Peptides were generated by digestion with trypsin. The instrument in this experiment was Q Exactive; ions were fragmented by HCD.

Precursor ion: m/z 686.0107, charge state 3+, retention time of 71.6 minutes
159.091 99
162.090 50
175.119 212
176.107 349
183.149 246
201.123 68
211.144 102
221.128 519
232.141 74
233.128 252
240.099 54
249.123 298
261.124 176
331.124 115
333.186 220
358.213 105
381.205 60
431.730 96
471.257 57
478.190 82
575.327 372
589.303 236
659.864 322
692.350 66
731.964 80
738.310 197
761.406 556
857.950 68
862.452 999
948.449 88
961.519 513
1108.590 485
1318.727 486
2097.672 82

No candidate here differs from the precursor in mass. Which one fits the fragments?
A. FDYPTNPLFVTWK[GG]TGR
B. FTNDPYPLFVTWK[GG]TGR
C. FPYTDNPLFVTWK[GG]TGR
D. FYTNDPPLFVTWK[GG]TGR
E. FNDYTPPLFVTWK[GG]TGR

Answer: B
Matches (b and y ions) = 14 for A, 16 for B, 14 for C, 14 for D and 14 for E.

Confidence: 90%
Interpreted peaks: immonium W = 159.091, y1 = 175.119, internal PL-CO = 183.149, internal VT = 201.123, internal PL = 211.144, a2 = 221.128, y2 = 232.141, internal PY-CO = 233.128, b2 = 249.123, internal PY = 261.124, internal TND = 331.124, y3 = 333.186, internal PLF = 358.213, y5++ = 381.205, y6++ = 431.730, internal PYPL = 471.257, b4 = 478.190, y4 = 575.327, y10++ = 659.864, b6 = 738.310, y5 = 761.406, y6 = 862.452, b8 = 948.449, y7 = 961.519, y8 = 1108.590, y10 = 1318.727